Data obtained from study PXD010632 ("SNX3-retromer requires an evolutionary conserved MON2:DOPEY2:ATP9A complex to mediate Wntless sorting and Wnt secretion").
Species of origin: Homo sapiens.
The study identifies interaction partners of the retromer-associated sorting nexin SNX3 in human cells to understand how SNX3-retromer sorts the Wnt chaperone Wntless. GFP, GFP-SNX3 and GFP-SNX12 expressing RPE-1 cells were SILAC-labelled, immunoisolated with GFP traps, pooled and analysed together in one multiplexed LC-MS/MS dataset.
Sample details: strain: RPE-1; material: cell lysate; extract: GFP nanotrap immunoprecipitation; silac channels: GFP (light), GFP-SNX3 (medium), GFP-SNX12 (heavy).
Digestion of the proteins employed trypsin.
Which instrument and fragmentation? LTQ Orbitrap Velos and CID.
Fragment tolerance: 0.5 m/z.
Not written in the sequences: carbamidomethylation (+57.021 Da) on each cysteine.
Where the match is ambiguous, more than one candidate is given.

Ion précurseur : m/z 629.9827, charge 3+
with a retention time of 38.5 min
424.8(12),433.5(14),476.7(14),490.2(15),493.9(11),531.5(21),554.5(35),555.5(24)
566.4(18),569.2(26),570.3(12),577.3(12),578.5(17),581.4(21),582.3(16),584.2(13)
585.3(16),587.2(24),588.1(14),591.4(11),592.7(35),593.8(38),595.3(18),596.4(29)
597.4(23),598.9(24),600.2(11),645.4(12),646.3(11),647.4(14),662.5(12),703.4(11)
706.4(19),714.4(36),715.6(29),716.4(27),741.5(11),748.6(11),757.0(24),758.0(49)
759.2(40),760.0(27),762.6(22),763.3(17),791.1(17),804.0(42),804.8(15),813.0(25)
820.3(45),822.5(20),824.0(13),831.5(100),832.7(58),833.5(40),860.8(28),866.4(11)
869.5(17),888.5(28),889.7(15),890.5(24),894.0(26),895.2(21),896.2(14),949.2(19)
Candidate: LNFSHGTHEYHAETIK(+4) (0.95)
Modified residues: a SILAC label on K16; Theoretical neutral mass: 1886.9213 Da; Protein match: Pyruvate kinase PKM (PKM, P14618); Location: 74-89; Species: Homo sapiens; Measured neutral mass: 1886.926 Da; Order taken from the database: L1-H5, G6-H8, E9-Y10, H11-A12, E13-K16
Peak annotations:
y(4): 493.9
b(10)^2+: 593.8
b(5): 598.9
b(7) or y(13)^2+: 757.0
b(8): 894.0